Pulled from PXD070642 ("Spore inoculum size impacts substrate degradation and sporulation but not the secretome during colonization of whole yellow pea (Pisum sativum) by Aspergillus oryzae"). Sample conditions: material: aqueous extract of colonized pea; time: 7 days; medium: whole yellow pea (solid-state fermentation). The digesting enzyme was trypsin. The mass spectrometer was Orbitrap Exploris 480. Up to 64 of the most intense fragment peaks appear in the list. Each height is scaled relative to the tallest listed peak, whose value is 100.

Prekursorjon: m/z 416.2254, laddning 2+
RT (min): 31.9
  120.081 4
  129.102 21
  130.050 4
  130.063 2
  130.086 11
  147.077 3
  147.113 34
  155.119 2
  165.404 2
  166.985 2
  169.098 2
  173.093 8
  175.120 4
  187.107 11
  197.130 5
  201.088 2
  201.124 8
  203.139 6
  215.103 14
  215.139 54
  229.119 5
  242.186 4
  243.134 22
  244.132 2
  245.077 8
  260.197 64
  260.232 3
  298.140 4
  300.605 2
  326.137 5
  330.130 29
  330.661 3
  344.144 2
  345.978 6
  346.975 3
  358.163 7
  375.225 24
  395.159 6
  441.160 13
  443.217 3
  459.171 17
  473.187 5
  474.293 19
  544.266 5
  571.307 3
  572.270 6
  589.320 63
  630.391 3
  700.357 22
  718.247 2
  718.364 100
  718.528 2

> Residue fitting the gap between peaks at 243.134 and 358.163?
Gap of 115.029 observed, consistent with residue mass 115.027 for aspartate (D).

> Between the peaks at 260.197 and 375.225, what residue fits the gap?
Gap 115.028: aspartate (D), residue mass 115.027.

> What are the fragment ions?
y1 +K = 147.113, y2 +L = 260.197, y3 +D = 375.225, y4 +V = 474.293, y5 +D = 589.320, y6 +E = 718.364, b2 +IE = 243.134, b3 +D = 358.163, y1-H2O = 129.102, y1-NH3 = 130.086, y2-H2O = 242.186, y5-H2O = 571.307, y6-H2O = 700.357, a2 = 215.139, int(DV-CO) = 187.107, int(DL-CO) = 201.124, int(DV) = 215.103, int(DL) = 229.119, int(ED) = 245.077, int(EDV-H2O) = 326.137, int(DVD) = 330.130, int(EDV) = 344.144, int(DVDL) = 443.217, int(EDVD) = 459.171

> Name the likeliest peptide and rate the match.
IEDVDLK - 99%